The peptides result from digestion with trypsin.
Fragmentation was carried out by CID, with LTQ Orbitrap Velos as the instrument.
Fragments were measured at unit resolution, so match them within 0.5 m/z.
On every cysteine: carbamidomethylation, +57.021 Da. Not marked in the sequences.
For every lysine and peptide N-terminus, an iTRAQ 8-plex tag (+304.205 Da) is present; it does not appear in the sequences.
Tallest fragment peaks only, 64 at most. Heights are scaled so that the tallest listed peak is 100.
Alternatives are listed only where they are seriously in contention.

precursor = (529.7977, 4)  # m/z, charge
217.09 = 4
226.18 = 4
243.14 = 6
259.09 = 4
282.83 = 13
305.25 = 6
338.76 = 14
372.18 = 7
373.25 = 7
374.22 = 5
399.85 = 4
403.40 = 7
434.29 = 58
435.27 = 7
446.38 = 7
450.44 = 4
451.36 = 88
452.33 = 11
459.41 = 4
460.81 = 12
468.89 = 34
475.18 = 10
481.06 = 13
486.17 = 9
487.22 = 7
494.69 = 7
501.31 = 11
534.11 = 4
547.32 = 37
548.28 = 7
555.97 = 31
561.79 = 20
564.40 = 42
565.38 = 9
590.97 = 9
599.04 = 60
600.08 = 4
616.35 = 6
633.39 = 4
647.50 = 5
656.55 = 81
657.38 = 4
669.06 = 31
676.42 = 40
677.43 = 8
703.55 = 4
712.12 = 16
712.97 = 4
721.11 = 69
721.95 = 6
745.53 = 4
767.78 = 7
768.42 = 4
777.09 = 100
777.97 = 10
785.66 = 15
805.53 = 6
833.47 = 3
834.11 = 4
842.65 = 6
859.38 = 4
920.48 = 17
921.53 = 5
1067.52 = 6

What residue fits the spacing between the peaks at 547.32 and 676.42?
The two peaks differ by 129.10; this matches glutamate (E), residue mass 129.04.

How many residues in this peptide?
It has 12 residues.

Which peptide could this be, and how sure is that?
ELEEDFIRSELK
Estimated confidence: 0.99

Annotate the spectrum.
y1 (451.36), y1 2+ (226.18), y2 (564.40), y2 2+ (282.83), y5 2+ (468.89), y7 2+ (599.04), y8 2+ (656.55), y9 2+ (721.11), y9 3+ (481.06), y10 2+ (785.66), y11 3+ (561.79), b1 (434.29), b2 (547.32), b3 (676.42), b4 (805.53), b5 (920.48), b5 2+ (460.81), b6 (1067.52), b7 2+ (590.97), b8 2+ (669.06), b10 2+ (777.09), y9-H2O 2+ or b9 2+ (712.12), b1 iso1 (435.27), y1 iso1 (452.33), b2 iso1 (548.28), y2 iso1 (565.38), b3 iso1 (677.43), b5 iso1 (921.53)

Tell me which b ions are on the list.
b1, b2, b3, b4, b5, b6, b7, b8 and b10.

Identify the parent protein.
Coactosin-like protein (Cotl1, B0BNA5, Rattus norvegicus), residues 119 to 130.